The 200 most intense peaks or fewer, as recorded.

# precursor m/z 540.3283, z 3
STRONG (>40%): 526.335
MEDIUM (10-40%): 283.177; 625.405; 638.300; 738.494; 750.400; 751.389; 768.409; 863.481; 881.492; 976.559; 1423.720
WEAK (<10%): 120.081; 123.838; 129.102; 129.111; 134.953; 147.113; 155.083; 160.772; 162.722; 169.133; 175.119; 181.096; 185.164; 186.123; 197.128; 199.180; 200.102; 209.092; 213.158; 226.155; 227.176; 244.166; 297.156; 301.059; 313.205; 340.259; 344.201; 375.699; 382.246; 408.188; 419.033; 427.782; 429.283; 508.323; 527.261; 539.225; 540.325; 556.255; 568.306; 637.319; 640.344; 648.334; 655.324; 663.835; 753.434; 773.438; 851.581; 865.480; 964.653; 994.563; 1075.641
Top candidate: QPAQMVLLIVPGKPK, confident
Modified residues: none; Elemental formula: C75H131N19O18S; Calculated monoisotopic mass: 1617.9640 Da; Bond coverage: 10 of 14; Protein: Proline-, glutamic acid- and leucine-rich protein 1-like isoform X1 (LOC113497688, A0A7E5VXV9); Position in protein: 618-632; Organism: Trichoplusia ni; Order not fixed by the main ion series: Q1-A3, Q4-M5, G12-K13
Marked peaks:
- y1-H2O, 129.102
- y1, 147.113
- int PG, 155.083
- int VP-CO, 169.133
- int VL-CO, 185.164
- int GK, 186.123
- int VP, 197.128
- int LL-CO, 199.180
- int AQ, 200.102
- b2-NH3, 209.092
- int VL, 213.158
- y2-H2O, 226.155
- int LL, 227.176
- y2, 244.166
- int PGK, 283.177
- b3, 297.156
- y6++, 313.205
- int LLI, 340.259
- int MVL, 344.201
- int VPGK, 382.246
- b4-NH3, 408.188
- y4, 429.283
- y5, 526.335
- prec+++, 540.325
- b5, 556.255
- y6, 625.405
- b6-H2O, 637.319
- b6-NH3, 638.300
- b6, 655.324
- y7, 738.494
- b7-H2O, 750.400
- b7, 768.409
- b8-H2O, 863.481
- b8, 881.492
- y9, 964.653
- b9-H2O, 976.559
- b10-H2O, 1075.641

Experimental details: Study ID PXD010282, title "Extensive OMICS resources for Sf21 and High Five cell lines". Species listed for the study: Spodoptera frugiperda and Trichoplusia ni. The sample: strain: High Five; material: cells; extract: tryptic peptides, high pH reversed-phase prefractionated; method: MaxQuant Andromeda peak list, HCD FTMS. The protease used was trypsin. Note that fragments of known charge are reported as if singly charged.